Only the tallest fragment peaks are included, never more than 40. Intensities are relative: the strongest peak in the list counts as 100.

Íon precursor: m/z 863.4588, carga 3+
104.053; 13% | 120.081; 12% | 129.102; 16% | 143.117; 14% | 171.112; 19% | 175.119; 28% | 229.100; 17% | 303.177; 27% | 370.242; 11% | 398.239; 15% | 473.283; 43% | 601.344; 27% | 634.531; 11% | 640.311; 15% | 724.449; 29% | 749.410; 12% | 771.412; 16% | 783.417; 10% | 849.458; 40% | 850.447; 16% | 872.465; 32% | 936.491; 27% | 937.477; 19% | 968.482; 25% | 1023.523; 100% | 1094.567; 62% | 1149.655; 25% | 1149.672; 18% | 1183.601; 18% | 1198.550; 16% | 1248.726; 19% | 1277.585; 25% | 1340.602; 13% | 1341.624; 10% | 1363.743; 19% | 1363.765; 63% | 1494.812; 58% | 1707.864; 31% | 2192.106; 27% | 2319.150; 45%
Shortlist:
1. GLVGAVARPTGGIVDMASSTFQGIQR (confident)
Mods: none; Molecular formula: C111H186N34O35S; Theoretical neutral mass: 2587.3541 Da; Precursor error: +0.2 ppm; Protein match: Intermembrane lipid transfer protein VPS13C (VPS13C, Q709C8); Taxon: Homo sapiens; Neutral mass: 2587.355 Da
Assignments: 104.05 -> imm. M | 120.08 -> imm. F | 143.12 -> a2 | 171.11 -> b2 | 175.12 -> y1 | 303.18 -> y2 | 370.24 -> a5 | 398.24 -> b5 | 473.28 -> y4 | 601.34 -> y5 | 724.45 -> b8 | 783.42 -> b17^2+ | 849.46 -> y7 | 936.49 -> y8 | 1023.52 -> y9 | 1094.57 -> y10 | 1149.67 -> b13 | 1248.73 -> b14 | 1363.77 -> b15 | 1494.81 -> b16

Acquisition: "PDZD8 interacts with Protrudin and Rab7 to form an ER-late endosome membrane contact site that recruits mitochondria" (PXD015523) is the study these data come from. This sample is of Homo sapiens origin. DSP-crosslinked HCT116 lysates; antibody pull-down on protein G magnetic beads, on-column trypsin digestion, C18 StageTips; 50 cm PepMap column, 140 min gradient, Q Exactive Plus, data-dependent top-10 HCD; MaxQuant/Andromeda peak lists. Recorded for this sample: strain: HCT116; material: cells; treatment: DSP crosslinking; extract: immunoprecipitation, on-bead tryptic digest. Digest: trypsin. Data acquired on Q Exactive Plus. Fragments with a clear isotope pattern were recalculated as singly charged ions.